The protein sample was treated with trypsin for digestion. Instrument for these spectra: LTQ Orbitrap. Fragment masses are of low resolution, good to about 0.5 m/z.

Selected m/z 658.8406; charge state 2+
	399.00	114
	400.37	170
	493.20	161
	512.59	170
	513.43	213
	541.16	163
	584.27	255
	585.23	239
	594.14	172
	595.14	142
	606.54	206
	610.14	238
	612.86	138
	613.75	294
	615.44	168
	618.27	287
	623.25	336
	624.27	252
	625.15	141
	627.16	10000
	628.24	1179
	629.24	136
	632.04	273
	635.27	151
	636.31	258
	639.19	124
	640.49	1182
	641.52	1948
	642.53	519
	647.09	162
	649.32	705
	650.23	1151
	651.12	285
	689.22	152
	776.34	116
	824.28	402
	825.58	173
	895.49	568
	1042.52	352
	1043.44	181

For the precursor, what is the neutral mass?
(m/z − 1.00728) × 2 = 1315.667 Da.

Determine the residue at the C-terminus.
K, that is, lysine.

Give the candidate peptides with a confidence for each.
- ARGQGASPVAM[Oxidation]QK - secure, 99%

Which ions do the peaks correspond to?
623.25 → y12 2+
824.28 → b9
895.49 → b10
1042.52 → b11
610.14 → b7-H2O
1043.44 → b11 isotope